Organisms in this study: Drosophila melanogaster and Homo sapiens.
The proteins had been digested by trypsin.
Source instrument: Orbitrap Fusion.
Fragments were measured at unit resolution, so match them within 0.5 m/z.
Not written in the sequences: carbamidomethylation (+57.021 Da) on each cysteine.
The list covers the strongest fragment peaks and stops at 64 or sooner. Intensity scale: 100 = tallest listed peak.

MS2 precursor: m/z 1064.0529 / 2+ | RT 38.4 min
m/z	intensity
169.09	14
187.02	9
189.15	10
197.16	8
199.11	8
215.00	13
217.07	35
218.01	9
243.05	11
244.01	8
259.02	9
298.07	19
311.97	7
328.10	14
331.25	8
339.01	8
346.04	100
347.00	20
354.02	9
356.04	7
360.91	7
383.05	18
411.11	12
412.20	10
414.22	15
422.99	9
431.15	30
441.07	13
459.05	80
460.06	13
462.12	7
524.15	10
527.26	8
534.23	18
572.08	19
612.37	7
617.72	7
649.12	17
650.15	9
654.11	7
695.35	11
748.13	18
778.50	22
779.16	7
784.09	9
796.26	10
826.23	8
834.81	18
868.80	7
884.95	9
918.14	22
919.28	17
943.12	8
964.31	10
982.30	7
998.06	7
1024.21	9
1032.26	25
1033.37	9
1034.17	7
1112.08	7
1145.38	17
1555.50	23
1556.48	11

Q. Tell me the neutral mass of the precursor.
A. Evaluating 2 × (m/z − 1.00728) gives 2126.091 Da.

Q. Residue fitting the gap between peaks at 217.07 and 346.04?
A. Between the peaks lies a gap of 128.97, matching glutamate (E), for which the residue mass is 129.04.

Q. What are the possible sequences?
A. SEEILPAEILNGLVDSNWK [0.99]

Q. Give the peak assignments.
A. 346.04 (b3), 459.05 (b4), 217.07 (b2), 431.15 (a4), 1032.26 (y9), 1555.50 (y14), 918.14 (y8), 778.50 (y14++), 572.08 (b5), 534.23 (y4), 748.13 (y6), 834.81 (y15++), 1145.38 (y10), 649.12 (y5), 328.10 (b3-H2O), 441.07 (b4-H2O), 460.06 (b4 isotope), 1556.48 (y14 isotope), 964.31 (b9-H2O), 1033.37 (y9 isotope), 650.15 (y5 isotope), 199.11 (b2-H2O), 982.30 (b9)

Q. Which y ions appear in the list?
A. y4, y5, y6, y8, y9, y10, y14 and y15.

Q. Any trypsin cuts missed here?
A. Zero.